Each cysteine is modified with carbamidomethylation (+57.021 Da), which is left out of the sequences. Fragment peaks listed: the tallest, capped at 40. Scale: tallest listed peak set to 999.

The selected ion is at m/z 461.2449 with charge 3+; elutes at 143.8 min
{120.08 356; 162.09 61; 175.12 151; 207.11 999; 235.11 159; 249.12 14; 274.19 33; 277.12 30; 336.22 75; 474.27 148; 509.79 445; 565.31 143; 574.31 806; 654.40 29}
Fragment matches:
* 207.11 = a2+
* 574.31 = y9++
* 509.79 = y8++
* 120.08 = imm F
* 235.11 = b2+
* 175.12 = y1+
* 474.27 = y7++
* 565.31 = y9-H2O++
* 336.22 = y5++
* 277.12 = internal FE
* 654.40 = y5-NH3+
* 249.12 = internal FE-CO
Top hit: SFEAFEVQLRR
Reliability: 0.99
Other possibilities: none in contention
Mods: none; Theoretical neutral mass: 1380.7150 Da; Precursor mass error: -1.5 ppm; Bond coverage: 5 of 10; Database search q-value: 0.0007; Protein: Dyp-type peroxidase family protein (PP_3248, Q88HV5); Location: 235-245; Species: Pseudomonas putida; Residues whose order the peaks leave open: S1-F2, F5-E6, V7-R10

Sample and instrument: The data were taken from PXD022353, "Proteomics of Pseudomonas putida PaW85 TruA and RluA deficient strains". The sample was obtained from Pseudomonas putida KT2440. Sample conditions: strain: PaW85 (KT2440 isogenic); material: whole cells; genotype: rluA deletion; medium: M9 glucose + casamino acids; time: mid-log phase. Protease used: trypsin. MS used: LTQ Orbitrap XL.